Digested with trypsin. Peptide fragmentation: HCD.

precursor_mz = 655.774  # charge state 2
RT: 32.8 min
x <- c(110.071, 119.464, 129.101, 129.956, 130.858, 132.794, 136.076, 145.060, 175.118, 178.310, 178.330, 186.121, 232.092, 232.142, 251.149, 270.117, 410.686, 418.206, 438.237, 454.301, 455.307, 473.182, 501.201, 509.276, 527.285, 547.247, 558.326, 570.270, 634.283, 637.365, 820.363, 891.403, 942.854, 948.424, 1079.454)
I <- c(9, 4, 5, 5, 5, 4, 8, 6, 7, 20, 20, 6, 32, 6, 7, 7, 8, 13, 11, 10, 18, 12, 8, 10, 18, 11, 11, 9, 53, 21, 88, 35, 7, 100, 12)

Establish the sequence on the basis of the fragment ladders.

Precursor at m/z 655.774 and 2+, hence neutral mass 1309.533 Da.

y ladder, read from the C-terminal end, beginning with water plus a proton (19.018):
y1 175.118: +156.100 = R
y2 232.142: +57.024 = G
y(n) 418.206: +186.064 = possibly W, or A + D, or E + G (order not shown)
y(n) 547.247: +129.041 = E
y(n) 634.283: +87.036 = S
y(n) 820.363: +186.080 = W
y(n) 891.403: +71.040 = A
y(n) 948.424: +57.021 = G
y(n) 1079.454: +131.030 = M
What is left from the last y ion to MH+: 231.09 = a gap that this step does not resolve

From the N-terminus, the b series, with one proton (1.007) as its origin:
b2 145.060: +144.053 = possibly G + S (order not shown)
b3 232.092: +87.032 = S

Together the steps give (144.053 Da)SMGAWSE(186.064 Da)GR, with each open stretch written as its mass.

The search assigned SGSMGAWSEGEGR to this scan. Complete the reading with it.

SG accounts for the 144.053 gap (calc. 144.053).
GE accounts for the 186.064 gap (calc. 186.064).
The peptide's calculated mass is 1309.536 Da.

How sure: 99%
Fragment matches:
- 948.424: y9
- 820.363: y7
- 634.283: y6
- 891.403: y8
- 232.092: b3
- 418.206: y4
- 473.182: b6-H2O
- 1079.454: y10
- 547.247: y5
- 410.686: y7²⁺
- 175.118: y1
- 232.142: y2
- 145.060: b2